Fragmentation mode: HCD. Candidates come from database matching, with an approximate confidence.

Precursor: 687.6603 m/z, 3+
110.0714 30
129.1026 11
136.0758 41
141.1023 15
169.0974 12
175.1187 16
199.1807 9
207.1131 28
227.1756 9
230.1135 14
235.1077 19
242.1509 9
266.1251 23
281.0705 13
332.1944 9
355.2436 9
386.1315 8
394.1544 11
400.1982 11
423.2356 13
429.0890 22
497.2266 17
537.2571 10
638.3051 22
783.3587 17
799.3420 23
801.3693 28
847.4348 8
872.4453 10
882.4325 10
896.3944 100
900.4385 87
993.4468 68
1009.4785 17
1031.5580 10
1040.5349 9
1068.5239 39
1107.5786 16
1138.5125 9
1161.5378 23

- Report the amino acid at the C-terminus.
  Arginine [R].

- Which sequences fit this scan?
  YVHHTYVPAPPC[Carbamidomethyl]TDFTR
Estimated probability: 99%
Could also be: nothing close

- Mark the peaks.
  110.0714 is immonium H, 136.0758 is immonium Y, 141.1023 is int. PA-CO, 169.0974 is int. PA, 175.1187 is y1, 400.1982 is b3, 423.2356 is y3, 497.2266 is y8^2, 537.2571 is b4, 638.3051 is b5, 783.3587 is b6-H2O, 799.3420 is y6, 801.3693 is b6, 872.4453 is a7, 882.4325 is b7-H2O, 896.3944 is y7, 900.4385 is b7, 993.4468 is y8, 1040.5349 is a9, 1068.5239 is b9, 1161.5378 is y10

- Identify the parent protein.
  N-acetylmuramoyl-L-alanine amidase (PGLYRP2, Q96PD5), residues 408 to 424.

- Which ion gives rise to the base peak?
  For m/z 896.3944, the assignment is y7: the last 7 residues (PCTDFTR), charge 1+.